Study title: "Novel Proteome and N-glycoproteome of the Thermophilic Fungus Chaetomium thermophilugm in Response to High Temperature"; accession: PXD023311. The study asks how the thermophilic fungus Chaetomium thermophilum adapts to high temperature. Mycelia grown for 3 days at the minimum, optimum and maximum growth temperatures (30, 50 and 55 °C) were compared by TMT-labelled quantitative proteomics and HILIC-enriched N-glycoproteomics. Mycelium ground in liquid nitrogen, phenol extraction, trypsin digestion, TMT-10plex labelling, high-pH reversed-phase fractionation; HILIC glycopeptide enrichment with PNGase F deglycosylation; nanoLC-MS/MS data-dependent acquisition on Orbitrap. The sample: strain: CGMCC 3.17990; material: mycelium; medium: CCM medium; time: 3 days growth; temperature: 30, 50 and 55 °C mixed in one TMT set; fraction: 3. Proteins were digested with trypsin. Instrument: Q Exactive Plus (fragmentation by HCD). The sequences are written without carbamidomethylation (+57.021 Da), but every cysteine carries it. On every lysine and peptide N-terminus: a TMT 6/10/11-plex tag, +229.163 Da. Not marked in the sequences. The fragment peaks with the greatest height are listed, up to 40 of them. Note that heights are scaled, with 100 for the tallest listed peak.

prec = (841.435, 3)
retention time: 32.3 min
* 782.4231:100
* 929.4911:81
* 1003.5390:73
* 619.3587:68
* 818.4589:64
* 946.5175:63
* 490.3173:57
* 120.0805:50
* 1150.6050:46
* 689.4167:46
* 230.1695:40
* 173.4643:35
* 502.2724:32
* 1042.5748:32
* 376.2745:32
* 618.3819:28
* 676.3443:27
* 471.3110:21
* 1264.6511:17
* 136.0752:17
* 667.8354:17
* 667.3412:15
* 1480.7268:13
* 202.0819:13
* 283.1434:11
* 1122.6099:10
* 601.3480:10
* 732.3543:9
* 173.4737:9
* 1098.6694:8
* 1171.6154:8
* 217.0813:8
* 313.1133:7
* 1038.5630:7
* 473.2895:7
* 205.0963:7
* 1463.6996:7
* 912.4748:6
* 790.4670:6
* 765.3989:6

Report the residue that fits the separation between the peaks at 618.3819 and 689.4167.
The step is 71.0348; alanine (A) has residue mass 71.0371 and matches it.

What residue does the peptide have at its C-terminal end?
Lysine (K)

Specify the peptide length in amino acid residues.
Residues: 17.

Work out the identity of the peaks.
376.2745 -> y(1)+ +K; 490.3173 -> y(2)+ +N; 619.3587 -> y(3)+ +E; 782.4231 -> y(4)+ +Y; 929.4911 -> y(5)+ +F; 1042.5748 -> y(6)+ +L; 1171.6154 -> y(7)+ +E; 471.3110 -> b(2)+ +LQ; 618.3819 -> b(3)+ +F; 689.4167 -> b(4)+ +A; 818.4589 -> b(5)+ +E; 946.5175 -> b(6)+ +Q; 1003.5390 -> b(7)+ +G; 1150.6050 -> b(8)+ +F; 1264.6511 -> b(9)+ +N; 1480.7268 -> b(11)+ +SE; 473.2895 -> y(2)-NH3+; 765.3989 -> y(4)-NH3+; 601.3480 -> b(3)-NH3+; 1463.6996 -> b(11)-NH3+; 790.4670 -> a(5)+; 1122.6099 -> a(8)+; 202.0819 -> NS internal; 205.0963 -> GF internal; 217.0813 -> SE internal; 120.0805 -> F immonium; 136.0752 -> Y immonium; 230.1695 -> cleaved tag

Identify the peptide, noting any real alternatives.
LQFAEQGFNSELFYENK 99%